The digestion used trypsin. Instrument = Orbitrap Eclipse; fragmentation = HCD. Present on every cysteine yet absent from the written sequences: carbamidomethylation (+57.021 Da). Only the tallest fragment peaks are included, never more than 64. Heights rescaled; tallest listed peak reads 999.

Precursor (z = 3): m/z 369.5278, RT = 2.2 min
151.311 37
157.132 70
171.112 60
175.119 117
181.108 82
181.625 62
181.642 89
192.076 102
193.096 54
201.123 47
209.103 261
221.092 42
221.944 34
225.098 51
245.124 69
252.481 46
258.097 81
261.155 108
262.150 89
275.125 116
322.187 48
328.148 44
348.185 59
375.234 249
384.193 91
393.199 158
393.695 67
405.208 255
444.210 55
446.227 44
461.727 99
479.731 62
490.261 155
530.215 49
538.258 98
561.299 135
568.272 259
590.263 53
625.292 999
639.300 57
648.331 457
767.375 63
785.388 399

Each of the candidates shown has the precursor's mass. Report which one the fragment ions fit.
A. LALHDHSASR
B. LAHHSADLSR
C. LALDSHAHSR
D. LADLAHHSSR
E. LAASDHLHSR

Which one? B, LAHHSADLSR.

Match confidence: 99%
Explained peaks:
157.132  a2
175.119  y1
245.124  y2-NH3
262.150  y2
322.187  b3
375.234  y3
384.193  y7-H2O 2+
393.199  y7 2+
461.727  y8 2+
490.261  y4
561.299  y5
648.331  y6
767.375  y7-H2O
785.388  y7
Looks chimeric with: IGYGSNK, charge 2, m/z 369.69; its peaks: b2 171.112, y2 261.155, y3 348.185, y4 405.208, y5 568.272, y6 625.292